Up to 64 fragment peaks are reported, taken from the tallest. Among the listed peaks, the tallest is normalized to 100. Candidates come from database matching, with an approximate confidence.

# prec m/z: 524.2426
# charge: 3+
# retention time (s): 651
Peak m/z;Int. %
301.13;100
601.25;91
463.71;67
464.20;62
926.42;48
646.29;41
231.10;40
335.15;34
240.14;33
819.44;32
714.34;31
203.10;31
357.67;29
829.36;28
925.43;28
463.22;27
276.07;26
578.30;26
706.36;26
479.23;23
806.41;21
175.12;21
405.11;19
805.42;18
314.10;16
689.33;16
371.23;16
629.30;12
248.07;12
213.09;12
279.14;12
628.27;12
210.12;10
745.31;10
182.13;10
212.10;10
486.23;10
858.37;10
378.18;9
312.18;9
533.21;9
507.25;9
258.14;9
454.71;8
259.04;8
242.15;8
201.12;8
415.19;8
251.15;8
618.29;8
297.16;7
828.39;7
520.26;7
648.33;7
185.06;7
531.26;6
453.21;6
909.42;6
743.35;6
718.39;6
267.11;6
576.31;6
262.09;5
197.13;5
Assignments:
ion	m/z
y1	175.12
internal-PN	212.10
internal-EK-H2O	240.14
a2	248.07
internal-IH	251.15
internal-EK	258.14
b4++	267.11
b2	276.07
y4++	301.13
y2	335.15
y5++	357.67
internal-EKI	371.23
b3	405.11
y7-NH3++	454.71
y7++	463.22
y3	464.20
internal-C(cam)EKI	531.26
b4	533.21
y4	601.25
a5	618.29
b5-H2O	628.27
b5	646.29
y10++	648.33
y5	714.34
b6	743.35
y6	828.39
y7	925.43
Possible sequences:
1. DC(cam)EKIPNIHEC(cam)R (prob. 99%)
Formula: C63H103N21O22S2; Monoisotopic mass: 1569.7028 Da; Precursor mass error: +2.0 ppm; Cleavages seen: 10 of 11; Observed mass: 1569.706 Da; Stretches of unproven order: D1-C2

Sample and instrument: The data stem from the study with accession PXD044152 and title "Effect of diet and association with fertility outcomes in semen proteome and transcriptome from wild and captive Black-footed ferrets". Material from Mustela nigripes was analysed. Experimental condition: material: semen (pooled by diet group); method: C18 nanoLC 60 min, Orbitrap Exploris 480, data-dependent acquisition. Peptides were produced with trypsin as the protease.